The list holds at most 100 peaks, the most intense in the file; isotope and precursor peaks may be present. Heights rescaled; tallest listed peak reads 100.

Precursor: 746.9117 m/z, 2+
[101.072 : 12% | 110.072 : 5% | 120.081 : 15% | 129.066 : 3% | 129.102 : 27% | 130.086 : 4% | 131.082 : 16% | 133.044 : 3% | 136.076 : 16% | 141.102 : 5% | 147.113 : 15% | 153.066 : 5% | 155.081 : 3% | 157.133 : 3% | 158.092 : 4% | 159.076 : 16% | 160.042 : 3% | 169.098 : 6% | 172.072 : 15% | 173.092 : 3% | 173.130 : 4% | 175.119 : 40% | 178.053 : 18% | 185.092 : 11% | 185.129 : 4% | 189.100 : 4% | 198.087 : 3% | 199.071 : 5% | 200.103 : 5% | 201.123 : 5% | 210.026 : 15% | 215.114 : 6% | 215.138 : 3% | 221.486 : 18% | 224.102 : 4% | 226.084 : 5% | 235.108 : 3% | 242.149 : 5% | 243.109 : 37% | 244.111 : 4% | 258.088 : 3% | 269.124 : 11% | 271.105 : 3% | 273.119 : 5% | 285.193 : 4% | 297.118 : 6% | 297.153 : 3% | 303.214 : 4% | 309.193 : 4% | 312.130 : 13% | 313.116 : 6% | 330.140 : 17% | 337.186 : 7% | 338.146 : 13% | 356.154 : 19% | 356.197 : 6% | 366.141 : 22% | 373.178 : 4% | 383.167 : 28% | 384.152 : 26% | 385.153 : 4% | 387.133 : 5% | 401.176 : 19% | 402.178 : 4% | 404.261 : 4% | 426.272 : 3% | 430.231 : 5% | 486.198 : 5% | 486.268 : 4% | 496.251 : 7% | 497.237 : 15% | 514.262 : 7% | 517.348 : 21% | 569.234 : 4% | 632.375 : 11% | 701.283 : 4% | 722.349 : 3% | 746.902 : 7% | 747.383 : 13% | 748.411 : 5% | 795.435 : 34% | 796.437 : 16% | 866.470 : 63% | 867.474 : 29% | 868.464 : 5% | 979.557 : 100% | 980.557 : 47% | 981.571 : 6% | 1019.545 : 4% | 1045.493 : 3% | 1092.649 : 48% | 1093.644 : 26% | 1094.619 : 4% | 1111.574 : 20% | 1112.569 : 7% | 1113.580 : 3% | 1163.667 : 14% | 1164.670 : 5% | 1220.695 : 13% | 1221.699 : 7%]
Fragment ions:
internal-GA-CO 101.072
internal-GA 129.066
a2 131.082
immonium Y 136.076
internal-AI-CO 157.133
y1-NH3 158.092
b2 159.076
internal-NG 172.072
y1 175.119
internal-AI 185.129
internal-IT 215.138
internal-AY 235.108
internal-GAI 242.149
internal-ANG 243.109
internal-ANG iso1 244.111
b3 273.119
y2 303.214
b4-H2O 312.130
b4-NH3 313.116
b4 330.140
b5-H2O 383.167
b5-NH3 384.152
b5-NH3 iso1 385.153
b5 401.176
b5 iso1 402.178
y3 404.261
a6 486.268
b6-H2O 496.251
b6-NH3 497.237
b6 514.262
y4 517.348
y5 632.375
y6 795.435
y6 iso1 796.437
y7 866.470
y7 iso1 867.474
y8 979.557
y8 iso1 980.557
y9 1092.649
y9 iso1 1093.644
y10 1163.667
y10 iso1 1164.670
y11 1220.695
y11 iso1 1221.699
Proposed sequence: SANGAILAYDITKR 99%
Theoretical neutral mass: 1491.8045 Da
Precursor mass error: +2.9 ppm
Share of listed intensity explained: 65%
Cleavages seen: 12 of 13
Protein: Ras-related protein Rab-43 (RAB43, Q86YS6)
Position in protein: 90-103
Protein's organism: Homo sapiens
Residues whose order the peaks leave open: S1-A2

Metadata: Source organism: Homo sapiens. Experimental condition: material: colon tissue; method: LC-MS/MS, Q Exactive HF. The protease used was trypsin. Tandem mass spectra were obtained by HCD.